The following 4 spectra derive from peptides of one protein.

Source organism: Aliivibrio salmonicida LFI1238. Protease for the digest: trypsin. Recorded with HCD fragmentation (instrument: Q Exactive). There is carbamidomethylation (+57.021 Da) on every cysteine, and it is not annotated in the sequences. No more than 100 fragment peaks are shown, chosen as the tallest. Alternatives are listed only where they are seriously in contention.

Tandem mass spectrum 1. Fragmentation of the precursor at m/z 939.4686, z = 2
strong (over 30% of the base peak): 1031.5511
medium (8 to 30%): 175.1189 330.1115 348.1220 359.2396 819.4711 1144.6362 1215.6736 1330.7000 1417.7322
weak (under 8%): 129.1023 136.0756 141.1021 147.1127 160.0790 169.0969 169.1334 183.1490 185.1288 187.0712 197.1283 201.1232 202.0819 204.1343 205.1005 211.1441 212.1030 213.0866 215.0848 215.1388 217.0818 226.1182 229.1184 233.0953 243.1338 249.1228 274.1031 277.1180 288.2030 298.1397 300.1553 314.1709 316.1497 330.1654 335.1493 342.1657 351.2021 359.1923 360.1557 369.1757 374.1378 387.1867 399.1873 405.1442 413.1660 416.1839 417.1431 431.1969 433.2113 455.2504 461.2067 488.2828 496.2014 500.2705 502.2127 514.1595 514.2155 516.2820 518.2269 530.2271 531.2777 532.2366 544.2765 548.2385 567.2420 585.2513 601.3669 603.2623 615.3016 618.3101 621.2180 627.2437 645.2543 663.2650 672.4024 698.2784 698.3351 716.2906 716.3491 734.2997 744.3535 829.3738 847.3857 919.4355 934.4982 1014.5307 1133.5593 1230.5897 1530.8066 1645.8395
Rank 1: MTDLSDALPDFAIEAIR, almost certain
Annotation: 175.1189 (y1), 288.2030 (y2), 359.2396 (y3), 488.2828 (y4), 601.3669 (y5), 672.4024 (y6), 819.4711 (y7), 934.4982 (y8), 1031.5511 (y9), 516.2820 (y9++), 1144.6362 (y10), 1215.6736 (y11), 1330.7000 (y12), 1417.7322 (y13), 1530.8066 (y14), 1645.8395 (y15), 233.0953 (b2), 348.1220 (b3), 461.2067 (b4), 548.2385 (b5), 663.2650 (b6), 734.2997 (b7), 847.3857 (b8), 1014.5307 (y9-NH3), 215.0848 (b2-H2O), 330.1115 (b3-H2O), 530.2271 (b5-H2O), 645.2543 (b6-H2O), 716.2906 (b7-H2O), 829.3738 (b8-H2O), 205.1005 (a2), 433.2113 (a4), 183.1490 (int. LP-CO), 185.1288 (int. AL), 187.0712 (int. DA), 201.1232 (int. LS), 211.1441 (int. LP), 213.0866 (int. PD), 215.1388 (int. IE-CO), 217.0818 (int. TD), 229.1184 (int. DL), 243.1338 (int. IE), 274.1031 (int. SDA), 298.1397 (int. DLS-H2O), 300.1553 (int. DAL), 314.1709 (int. AIE), 316.1497 (int. DLS), 330.1654 (int. TDL), 360.1557 (int. PDF), 387.1867 (int. LSDA), 544.2765 (int. PDFAI)

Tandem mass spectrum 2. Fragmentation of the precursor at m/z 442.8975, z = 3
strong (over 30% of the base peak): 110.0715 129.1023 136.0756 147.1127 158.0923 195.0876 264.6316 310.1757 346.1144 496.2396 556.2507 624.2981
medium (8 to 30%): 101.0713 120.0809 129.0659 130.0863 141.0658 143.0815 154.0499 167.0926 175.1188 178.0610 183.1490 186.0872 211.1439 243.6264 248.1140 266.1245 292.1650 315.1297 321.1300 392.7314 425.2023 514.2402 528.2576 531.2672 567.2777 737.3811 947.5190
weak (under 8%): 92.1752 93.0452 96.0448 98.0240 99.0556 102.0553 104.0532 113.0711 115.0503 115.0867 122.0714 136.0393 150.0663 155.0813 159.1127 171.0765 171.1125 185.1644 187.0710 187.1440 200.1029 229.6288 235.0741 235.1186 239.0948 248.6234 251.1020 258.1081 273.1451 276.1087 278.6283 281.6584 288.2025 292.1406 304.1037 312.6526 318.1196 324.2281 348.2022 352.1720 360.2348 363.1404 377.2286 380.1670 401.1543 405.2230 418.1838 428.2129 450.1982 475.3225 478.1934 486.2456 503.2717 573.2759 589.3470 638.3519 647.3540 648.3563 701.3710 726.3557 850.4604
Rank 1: NAGHPLLGAADYK, almost certain
Annotation: 147.1127 (y1), 310.1757 (y2), 425.2023 (y3), 496.2396 (y4), 248.6234 (y4++), 567.2777 (y5), 624.2981 (y6), 312.6526 (y6++), 737.3811 (y7), 850.4604 (y8), 947.5190 (y9), 186.0872 (b2), 380.1670 (b4), 129.1023 (y1-H2O), 130.0863 (y1-NH3), 292.1650 (y2-H2O), 363.1404 (b4-NH3), 573.2759 (b6-NH3), 158.0923 (a2), 352.1720 (a4), 101.0713 (int. AG-CO), 115.0867 (int. AA-CO), 129.0659 (int. AG), 143.0815 (int. AA), 167.0926 (int. GH-CO), 171.1125 (int. LG), 183.1490 (int. PL-CO), 187.0710 (int. AD), 195.0876 (int. GH), 200.1029 (int. GAA), 211.1439 (int. PL), 235.1186 (int. HP), 258.1081 (int. AAD), 266.1245 (int. AGH), 292.1406 (int. GHP), 315.1297 (int. GAAD), 324.2281 (int. PLL), 348.2022 (int. HPL), 405.2230 (int. GHPL), 110.0715 (imm H), 136.0756 (imm Y)

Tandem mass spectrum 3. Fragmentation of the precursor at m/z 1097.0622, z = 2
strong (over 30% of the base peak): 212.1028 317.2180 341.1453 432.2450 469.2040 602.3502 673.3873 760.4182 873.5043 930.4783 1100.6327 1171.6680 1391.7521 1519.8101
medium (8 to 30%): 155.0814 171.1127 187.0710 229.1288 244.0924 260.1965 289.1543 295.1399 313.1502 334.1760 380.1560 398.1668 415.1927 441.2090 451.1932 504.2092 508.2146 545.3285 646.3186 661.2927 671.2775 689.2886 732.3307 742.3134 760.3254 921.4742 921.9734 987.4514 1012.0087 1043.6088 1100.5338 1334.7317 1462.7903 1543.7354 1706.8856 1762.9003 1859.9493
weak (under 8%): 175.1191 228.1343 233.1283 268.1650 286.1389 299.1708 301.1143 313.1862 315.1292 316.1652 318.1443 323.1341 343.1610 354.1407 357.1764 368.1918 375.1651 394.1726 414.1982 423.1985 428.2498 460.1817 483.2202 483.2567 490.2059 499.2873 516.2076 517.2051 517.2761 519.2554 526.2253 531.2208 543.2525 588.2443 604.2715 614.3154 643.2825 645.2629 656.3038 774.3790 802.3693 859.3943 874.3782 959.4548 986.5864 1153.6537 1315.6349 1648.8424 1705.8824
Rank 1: GLYPGGEGAGYAGGILSAGIDGIK, almost certain
Annotation: 260.1965 (y2), 317.2180 (y3), 432.2450 (y4), 545.3285 (y5), 602.3502 (y6), 673.3873 (y7), 760.4182 (y8), 873.5043 (y9), 986.5864 (y10), 1043.6088 (y11), 1100.6327 (y12), 1171.6680 (y13), 1334.7317 (y14), 1391.7521 (y15), 1462.7903 (y16), 1519.8101 (y17), 1648.8424 (y18), 1705.8824 (y19), 1762.9003 (y20), 1859.9493 (y21), 930.4783 (y21++), 1012.0087 (y22++), 171.1127 (b2), 334.1760 (b3), 802.3693 (b9), 859.3943 (b10), 1153.6537 (y13-H2O), 921.4742 (y21-H2O++), 921.9734 (y21-NH3++), 316.1652 (b3-H2O), 656.3038 (b7-H2O), 774.3790 (a9), 155.0814 (int. PG), 187.0710 (int. GE), 212.1028 (int. PGG), 228.1343 (int. GGI), 244.0924 (int. GGE), 286.1389 (int. GID), 299.1708 (int. AGGI), 301.1143 (int. GGEG), 315.1292 (int. GEGA), 318.1443 (int. YPG), 341.1453 (int. PGGE), 343.1610 (int. GIDG), 357.1764 (int. AGID), 375.1651 (int. YPGG), 398.1668 (int. PGGEG), 469.2040 (int. PGGEGA), 1706.8856 (y19 isotope)

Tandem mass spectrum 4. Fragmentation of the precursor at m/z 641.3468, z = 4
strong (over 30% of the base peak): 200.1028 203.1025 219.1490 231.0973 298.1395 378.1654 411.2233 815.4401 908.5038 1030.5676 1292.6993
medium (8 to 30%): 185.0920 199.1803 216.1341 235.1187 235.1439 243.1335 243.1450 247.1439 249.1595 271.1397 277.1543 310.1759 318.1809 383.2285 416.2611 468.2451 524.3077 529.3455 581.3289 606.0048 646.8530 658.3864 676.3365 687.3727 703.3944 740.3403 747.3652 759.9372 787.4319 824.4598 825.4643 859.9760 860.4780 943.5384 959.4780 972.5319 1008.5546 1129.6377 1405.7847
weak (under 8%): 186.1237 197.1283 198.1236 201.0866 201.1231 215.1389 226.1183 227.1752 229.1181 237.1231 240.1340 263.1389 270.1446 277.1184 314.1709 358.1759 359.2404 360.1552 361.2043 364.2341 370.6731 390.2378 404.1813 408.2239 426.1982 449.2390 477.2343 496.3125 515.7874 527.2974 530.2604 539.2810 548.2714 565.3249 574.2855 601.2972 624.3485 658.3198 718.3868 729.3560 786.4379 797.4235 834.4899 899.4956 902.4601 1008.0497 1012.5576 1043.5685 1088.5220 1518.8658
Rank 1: TEFVAAGAPAEIIYVSKPHIGTYK, almost certain
Annotation: 310.1759 (y2), 411.2233 (y3), 468.2451 (y4), 581.3289 (y5), 718.3868 (y6), 240.1340 (y6+++), 815.4401 (y7), 408.2239 (y7++), 943.5384 (y8), 1030.5676 (y9), 515.7874 (y9++), 1129.6377 (y10), 565.3249 (y10++), 1292.6993 (y11), 646.8530 (y11++), 1405.7847 (y12), 703.3944 (y12++), 1518.8658 (y13), 759.9372 (y13++), 824.4598 (y14++), 859.9760 (y15++), 908.5038 (y16++), 606.0048 (y16+++), 972.5319 (y18++), 1008.0497 (y19++), 1043.5685 (y20++), 231.0973 (b2), 378.1654 (b3), 477.2343 (b4), 548.2714 (b5), 747.3652 (b8), 797.4235 (y7-H2O), 1012.5576 (y9-H2O), 899.4956 (y16-H2O++), 360.1552 (b3-H2O), 530.2604 (b5-H2O), 601.2972 (b6-H2O), 658.3198 (b7-H2O), 729.3560 (b8-H2O), 203.1025 (a2), 449.2390 (a4), 198.1236 (int. SK-H2O), 200.1028 (int. AAG), 201.0866 (int. AE), 215.1389 (int. EI-CO), 216.1341 (int. SK), 219.1490 (int. FV-CO), 226.1183 (int. GAP), 235.1187 (int. PH), 235.1439 (int. YV-CO), 243.1335 (int. EI), 247.1439 (int. FV), 249.1595 (int. IY-CO), 263.1389 (int. YV), 271.1397 (int. AAGA), 277.1184 (int. EF), 277.1543 (int. IY), 298.1395 (int. PAE), 314.1709 (int. AEI), 318.1809 (int. FVA), 390.2378 (int. IIY), 524.3077 (int. PAEII), 687.3727 (int. PAEIIY), 860.4780 (y15++ isotope)
Another precursor seems to contribute: ILHYPPLEGDEELGAIR, charge 3, m/z 641.34; its peaks: 227.1752 (b2), 359.2404 (y3), 364.2341 (b3), 416.2611 (y4), 527.2974 (b4), 529.3455 (y5), 624.3485 (b5), 658.3864 (y6), 787.4319 (y7), 834.4899 (b7), 902.4601 (y8), 959.4780 (y9), 1088.5220 (y10)

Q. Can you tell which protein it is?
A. FAD dependent oxidoreductase (VSAL_I1514, B6EL99).

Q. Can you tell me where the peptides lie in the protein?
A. TEFVAAGAPAEIIYVSKPHIGTYK (186-209), NAGHPLLGAADYK (308-320), MTDLSDALPDFAIEAIR (438-454), GLYPGGEGAGYAGGILSAGIDGIK (500-523).

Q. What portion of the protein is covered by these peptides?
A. They account for 78 of the protein's 536 residues (15%).